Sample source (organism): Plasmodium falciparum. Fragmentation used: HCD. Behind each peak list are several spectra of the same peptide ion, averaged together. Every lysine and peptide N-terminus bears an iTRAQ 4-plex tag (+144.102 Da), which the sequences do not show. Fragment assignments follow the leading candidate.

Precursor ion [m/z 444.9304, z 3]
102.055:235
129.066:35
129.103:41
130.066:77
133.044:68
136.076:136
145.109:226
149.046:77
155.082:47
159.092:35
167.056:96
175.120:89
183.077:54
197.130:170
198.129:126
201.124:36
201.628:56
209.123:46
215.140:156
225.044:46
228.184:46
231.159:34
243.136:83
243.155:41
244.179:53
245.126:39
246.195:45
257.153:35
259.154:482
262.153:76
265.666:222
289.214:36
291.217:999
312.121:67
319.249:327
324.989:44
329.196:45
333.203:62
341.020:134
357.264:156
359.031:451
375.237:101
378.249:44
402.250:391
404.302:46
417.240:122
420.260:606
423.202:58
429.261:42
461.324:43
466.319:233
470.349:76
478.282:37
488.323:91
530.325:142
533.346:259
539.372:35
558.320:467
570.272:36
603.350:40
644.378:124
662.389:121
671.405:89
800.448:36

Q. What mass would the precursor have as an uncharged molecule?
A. The m/z less the proton mass (1.00728), all multiplied by 3, is 1331.769 Da.

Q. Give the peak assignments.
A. 291.217 is y1, 420.260 is y2, 259.154 is b1, 558.320 is b3, 402.250 is y2-H2O, 533.346 is y3, 102.055 is immonium E, 145.109 is tag ion, 215.140 is internal IE-CO, 530.325 is a3, 644.378 is y4-H2O, 417.240 is a2, 662.389 is y4, 671.405 is b4, 243.136 is internal IE, 201.628 is y2-H2O 2+, 800.448 is b5, 159.092 is immonium W, 231.159 is a1

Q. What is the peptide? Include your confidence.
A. NWIIEIEK (firm, 99%)

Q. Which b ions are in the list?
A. b1, b3, b4 and b5.

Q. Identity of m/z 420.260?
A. m/z 420.260 is labelled y2, which refers to the last 2 residues (EK), charge 1+.

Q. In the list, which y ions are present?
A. y1, y2, y3 and y4.